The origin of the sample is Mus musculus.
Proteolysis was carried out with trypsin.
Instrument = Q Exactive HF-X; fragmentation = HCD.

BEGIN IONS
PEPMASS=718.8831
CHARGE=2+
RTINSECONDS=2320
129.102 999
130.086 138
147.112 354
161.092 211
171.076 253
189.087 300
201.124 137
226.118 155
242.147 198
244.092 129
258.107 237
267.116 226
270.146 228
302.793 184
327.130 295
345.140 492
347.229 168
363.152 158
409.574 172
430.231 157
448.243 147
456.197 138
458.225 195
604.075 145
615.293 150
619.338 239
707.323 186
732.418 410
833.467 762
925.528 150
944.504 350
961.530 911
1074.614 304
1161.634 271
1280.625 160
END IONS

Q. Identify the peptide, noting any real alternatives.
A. TSSSIQTLNSATVK (very strong)

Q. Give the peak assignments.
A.
y1-H2O: 129.102
y1-NH3: 130.086
y1: 147.112
a2: 161.092
b2-H2O: 171.076
b2: 189.087
internal SI: 201.124
b3-H2O: 258.107
b4-H2O: 345.140
y3: 347.229
b4: 363.152
internal SIQT: 430.231
b5-H2O: 458.225
y6: 619.338
y7: 732.418
y8: 833.467
y9-NH3: 944.504
y9: 961.530
y10: 1074.614
y11: 1161.634

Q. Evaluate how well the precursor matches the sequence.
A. The deviation from the calculated m/z of 718.8832 is -0.1 ppm.

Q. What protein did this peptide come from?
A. Interferon activated gene 203 (Ifi203, E9QAN9), residues 458 to 471.

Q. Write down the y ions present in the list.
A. y1, y3, y6, y7, y8, y9, y10 and y11.